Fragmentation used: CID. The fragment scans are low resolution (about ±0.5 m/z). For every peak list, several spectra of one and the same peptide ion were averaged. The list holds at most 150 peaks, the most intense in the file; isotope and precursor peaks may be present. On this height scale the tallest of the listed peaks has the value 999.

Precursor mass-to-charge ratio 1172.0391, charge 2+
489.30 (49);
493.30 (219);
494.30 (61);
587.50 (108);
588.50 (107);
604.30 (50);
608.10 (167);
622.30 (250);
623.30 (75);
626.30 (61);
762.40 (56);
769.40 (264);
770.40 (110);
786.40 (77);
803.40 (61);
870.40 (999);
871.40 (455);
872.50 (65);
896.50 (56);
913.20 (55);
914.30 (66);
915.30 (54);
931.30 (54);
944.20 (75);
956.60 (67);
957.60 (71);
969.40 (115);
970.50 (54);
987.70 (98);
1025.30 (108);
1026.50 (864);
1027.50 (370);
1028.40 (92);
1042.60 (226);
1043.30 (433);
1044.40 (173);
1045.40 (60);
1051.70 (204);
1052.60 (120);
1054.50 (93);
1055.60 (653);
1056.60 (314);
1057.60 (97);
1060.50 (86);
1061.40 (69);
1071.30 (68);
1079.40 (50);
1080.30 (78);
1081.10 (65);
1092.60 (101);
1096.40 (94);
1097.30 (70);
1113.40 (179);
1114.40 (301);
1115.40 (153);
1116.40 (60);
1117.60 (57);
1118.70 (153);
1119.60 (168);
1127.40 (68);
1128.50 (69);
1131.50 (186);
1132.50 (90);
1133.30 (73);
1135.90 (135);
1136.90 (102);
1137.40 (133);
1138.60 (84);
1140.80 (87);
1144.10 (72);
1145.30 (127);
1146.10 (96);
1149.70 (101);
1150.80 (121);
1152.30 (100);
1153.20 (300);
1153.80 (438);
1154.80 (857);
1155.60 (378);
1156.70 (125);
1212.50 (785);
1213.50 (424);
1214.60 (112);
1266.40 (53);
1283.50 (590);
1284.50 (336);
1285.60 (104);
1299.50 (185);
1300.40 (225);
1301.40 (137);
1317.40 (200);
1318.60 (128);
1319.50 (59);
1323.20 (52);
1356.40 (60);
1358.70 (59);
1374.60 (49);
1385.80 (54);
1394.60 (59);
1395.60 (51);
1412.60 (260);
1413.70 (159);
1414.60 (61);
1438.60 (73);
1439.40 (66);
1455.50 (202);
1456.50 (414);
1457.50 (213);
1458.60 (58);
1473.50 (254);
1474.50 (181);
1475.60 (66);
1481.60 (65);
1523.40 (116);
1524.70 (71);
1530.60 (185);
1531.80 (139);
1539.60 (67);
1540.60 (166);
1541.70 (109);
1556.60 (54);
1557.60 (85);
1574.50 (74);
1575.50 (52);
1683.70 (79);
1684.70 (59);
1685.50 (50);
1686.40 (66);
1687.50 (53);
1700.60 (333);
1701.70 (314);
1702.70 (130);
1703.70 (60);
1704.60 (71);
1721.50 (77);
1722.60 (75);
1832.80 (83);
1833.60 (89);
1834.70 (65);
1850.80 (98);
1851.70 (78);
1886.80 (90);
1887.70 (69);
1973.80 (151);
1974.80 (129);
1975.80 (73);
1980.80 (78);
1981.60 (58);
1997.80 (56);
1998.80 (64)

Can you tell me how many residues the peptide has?
Residues: 20.

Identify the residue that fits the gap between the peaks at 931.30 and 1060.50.
The gap comes to 129.20. The residue that fits is glutamate (E), residue mass 129.04.

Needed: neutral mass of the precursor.
Applying (m/z − 1.00728) × 2 yields 2342.064 Da.

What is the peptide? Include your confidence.
QLQSWC[Carbamidomethyl]QEAGEGVTFEFAQK
How sure: 0.99

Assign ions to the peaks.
[(493.30, "y4"), (494.30, "y4 iso1"), (604.30, "y5-H2O"), (622.30, "y5"), (623.30, "y5 iso1"), (626.30, "b5-NH3"), (769.40, "y6"), (770.40, "y6 iso1"), (786.40, "b6-NH3"), (803.40, "b6"), (870.40, "y7"), (871.40, "y7 iso1"), (914.30, "b7-NH3"), (931.30, "b7"), (969.40, "y8"), (970.50, "y8 iso1"), (987.70, "y17++"), (1026.50, "y9"), (1027.50, "y9 iso1"), (1043.30, "b8-NH3"), (1044.40, "b8-NH3 iso1"), (1051.70, "y18++"), (1060.50, "b8"), (1061.40, "b8 iso1"), (1113.40, "b9-H2O"), (1114.40, "b9-NH3"), (1115.40, "b9-NH3 iso1"), (1131.50, "b9"), (1132.50, "b9 iso1"), (1212.50, "y11"), (1213.50, "y11 iso1"), (1283.50, "y12"), (1284.50, "y12 iso1"), (1299.50, "b11-H2O"), (1300.40, "b11-NH3"), (1301.40, "b11-NH3 iso1"), (1317.40, "b11"), (1318.60, "b11 iso1"), (1356.40, "b12-H2O"), (1374.60, "b12"), (1394.60, "y13-H2O"), (1412.60, "y13"), (1413.70, "y13 iso1"), (1455.50, "b13-H2O"), (1473.50, "b13"), (1474.50, "b13 iso1"), (1540.60, "y14"), (1541.70, "y14 iso1"), (1556.60, "b14-H2O"), (1557.60, "b14-NH3"), (1574.50, "b14"), (1575.50, "b14 iso1"), (1683.70, "y15-NH3"), (1684.70, "y15-NH3 iso1"), (1700.60, "y15"), (1701.70, "y15 iso1"), (1704.60, "b15-NH3"), (1832.80, "b16-H2O"), (1850.80, "b16"), (1851.70, "b16 iso1"), (1886.80, "y16"), (1887.70, "y16 iso1"), (1973.80, "y17"), (1974.80, "y17 iso1"), (1980.80, "b17-NH3"), (1997.80, "b17"), (1998.80, "b17 iso1")]